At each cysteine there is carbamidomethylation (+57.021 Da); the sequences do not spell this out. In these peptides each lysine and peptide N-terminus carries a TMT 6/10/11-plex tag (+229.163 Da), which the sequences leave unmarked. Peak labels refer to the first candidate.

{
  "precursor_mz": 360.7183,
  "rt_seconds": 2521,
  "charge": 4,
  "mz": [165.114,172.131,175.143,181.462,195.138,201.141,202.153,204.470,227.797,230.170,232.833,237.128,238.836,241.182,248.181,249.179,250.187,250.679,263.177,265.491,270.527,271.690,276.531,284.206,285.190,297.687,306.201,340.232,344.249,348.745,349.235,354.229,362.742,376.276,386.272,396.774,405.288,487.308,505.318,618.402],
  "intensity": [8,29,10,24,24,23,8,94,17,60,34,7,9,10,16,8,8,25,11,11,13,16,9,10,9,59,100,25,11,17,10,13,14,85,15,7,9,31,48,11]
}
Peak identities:
- b_2(3+), 181.462
- cleaved tag, 230.170
- b_3(3+), 237.128
- b_2-NH3(2+), 263.177
- b_2(2+), 271.690
- b_3-H3PO4(2+), 306.201
- b_4-H3PO4(2+), 362.742
- y_1, 376.276
- b_1, 386.272
- y_2-H2O, 487.308
- y_2, 505.318
- y_3, 618.402
Possible sequences:
1. RRS[Phospho]ILEK - 0.99
Modified residues: phosphorylation on S3; Theoretical neutral mass: 1438.8427 Da; Mass error: +1.0 ppm; Share of listed intensity explained: 44%; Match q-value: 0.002

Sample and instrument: Species of origin: Homo sapiens. Sample conditions: strain: KKU-213; material: biliary tract cancer cells; extract: IMAC phosphopeptide enrichment. Digestion of the proteins employed trypsin. Measured on Q Exactive.